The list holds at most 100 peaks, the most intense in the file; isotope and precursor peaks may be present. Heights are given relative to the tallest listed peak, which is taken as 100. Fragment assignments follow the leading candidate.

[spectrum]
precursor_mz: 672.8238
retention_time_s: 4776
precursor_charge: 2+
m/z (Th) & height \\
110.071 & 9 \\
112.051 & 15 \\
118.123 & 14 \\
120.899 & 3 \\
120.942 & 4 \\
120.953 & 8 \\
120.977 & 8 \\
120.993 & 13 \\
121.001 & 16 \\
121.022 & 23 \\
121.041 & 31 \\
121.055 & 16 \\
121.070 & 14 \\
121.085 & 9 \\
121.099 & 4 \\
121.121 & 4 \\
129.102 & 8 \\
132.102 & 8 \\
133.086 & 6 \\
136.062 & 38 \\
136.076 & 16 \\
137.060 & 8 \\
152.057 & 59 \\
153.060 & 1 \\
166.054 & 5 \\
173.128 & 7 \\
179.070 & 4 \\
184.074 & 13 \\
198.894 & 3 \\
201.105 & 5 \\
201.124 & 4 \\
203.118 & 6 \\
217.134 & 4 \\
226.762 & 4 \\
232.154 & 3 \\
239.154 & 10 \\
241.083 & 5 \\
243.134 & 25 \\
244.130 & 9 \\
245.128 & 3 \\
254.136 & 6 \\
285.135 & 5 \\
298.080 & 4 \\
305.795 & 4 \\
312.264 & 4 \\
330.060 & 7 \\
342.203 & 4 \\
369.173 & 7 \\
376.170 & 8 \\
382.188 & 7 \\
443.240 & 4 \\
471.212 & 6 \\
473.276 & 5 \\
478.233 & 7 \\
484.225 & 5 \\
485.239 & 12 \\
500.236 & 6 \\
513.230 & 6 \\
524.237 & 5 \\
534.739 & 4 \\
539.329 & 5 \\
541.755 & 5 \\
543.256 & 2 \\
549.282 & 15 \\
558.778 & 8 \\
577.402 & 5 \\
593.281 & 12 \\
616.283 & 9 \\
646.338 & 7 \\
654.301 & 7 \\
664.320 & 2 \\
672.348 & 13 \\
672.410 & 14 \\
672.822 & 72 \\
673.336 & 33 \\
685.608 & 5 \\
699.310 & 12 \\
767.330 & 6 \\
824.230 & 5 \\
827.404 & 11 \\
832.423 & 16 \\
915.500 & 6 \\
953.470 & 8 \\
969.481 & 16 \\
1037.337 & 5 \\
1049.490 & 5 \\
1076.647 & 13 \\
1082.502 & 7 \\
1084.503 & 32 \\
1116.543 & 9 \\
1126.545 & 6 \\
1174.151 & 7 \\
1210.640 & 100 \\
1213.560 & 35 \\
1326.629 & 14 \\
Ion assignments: 132.10 [y1], 646.34 [y5], 832.42 [y6], 969.48 [y7], 485.24 [y7^2], 1116.54 [y8], 558.78 [y8^2], 376.17 [b3], 513.23 [b4], 699.31 [b5], 827.40 [b6], 478.23 [b7^2], 1084.50 [b8], 1213.56 [b9], 243.13 [y2-H2O], 500.24 [y4-H2O], 201.11 [a2], 664.32 [precursor-NH3^2], 672.82 [precursor^2], 382.19 [internal PFH], 443.24 [internal WKQ], 471.21 [internal FHW], 110.07 [Imm-H]
Putative IDs: {"MPFHWKQEEL": "secure, 99%"}
Modified residues: none
Molecular formula: C63H89N15O16S
Mass error: -0.1 ppm
Intensity explained: 30%
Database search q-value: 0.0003
Protein match: Signal transducer and activator of transcription 6 (STAT6, P42226)
Residues: 119-128
Protein's organism: Homo sapiens

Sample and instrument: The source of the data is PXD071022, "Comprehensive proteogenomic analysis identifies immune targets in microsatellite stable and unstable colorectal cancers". In terms of species, the sample is from Homo sapiens. Conditions of this sample: material: primary tumor tissue (rectum); clinical group: rectum adenocarcinoma; extract: HLA class I peptides (W6/32 immunoprecipitation). Protease: none. For these measurements the instrument was Orbitrap Ascend.